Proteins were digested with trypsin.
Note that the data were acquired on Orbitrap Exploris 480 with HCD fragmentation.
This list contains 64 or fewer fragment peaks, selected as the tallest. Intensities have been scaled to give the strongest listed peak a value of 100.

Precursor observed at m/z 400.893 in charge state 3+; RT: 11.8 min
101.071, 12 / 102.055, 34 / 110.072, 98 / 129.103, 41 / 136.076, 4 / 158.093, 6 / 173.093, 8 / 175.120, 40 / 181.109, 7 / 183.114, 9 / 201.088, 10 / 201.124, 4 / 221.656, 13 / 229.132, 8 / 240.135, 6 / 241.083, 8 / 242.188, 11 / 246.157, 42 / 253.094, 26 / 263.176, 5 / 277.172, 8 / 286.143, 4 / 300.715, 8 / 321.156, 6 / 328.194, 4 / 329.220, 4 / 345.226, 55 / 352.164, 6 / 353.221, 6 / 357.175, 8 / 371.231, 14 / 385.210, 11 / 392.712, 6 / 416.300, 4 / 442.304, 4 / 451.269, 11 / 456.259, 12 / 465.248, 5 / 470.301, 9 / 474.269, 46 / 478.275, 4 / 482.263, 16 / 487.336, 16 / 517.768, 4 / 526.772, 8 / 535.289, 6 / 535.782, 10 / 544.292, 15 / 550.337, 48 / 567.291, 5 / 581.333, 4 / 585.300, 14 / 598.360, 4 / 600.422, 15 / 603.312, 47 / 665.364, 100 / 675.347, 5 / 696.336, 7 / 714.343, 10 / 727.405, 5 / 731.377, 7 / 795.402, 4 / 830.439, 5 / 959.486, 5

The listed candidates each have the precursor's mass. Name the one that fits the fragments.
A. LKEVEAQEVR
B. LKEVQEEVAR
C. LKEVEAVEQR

(B)
b and y ions with a match: 8 for A, 14 for B and 8 for C.

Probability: 0.99
Ions assigned: y1 175.120, y2 246.157, y3 345.226, y4 474.269, y5 603.312, y6 731.377, y7 830.439, y8 959.486, y9^2 544.292, b2 242.188, b3 371.231, b4 470.301, b5 598.360, b6 727.405, y1-NH3 158.093, y2-NH3 229.132, y4-H2O 456.259, y5-H2O 585.300, y6-NH3 714.343, y9-H2O^2 535.289, y9-NH3^2 535.782, b3-H2O 353.221, b5-NH3 581.333, a4 442.304, Q immonium 101.071, E immonium 102.055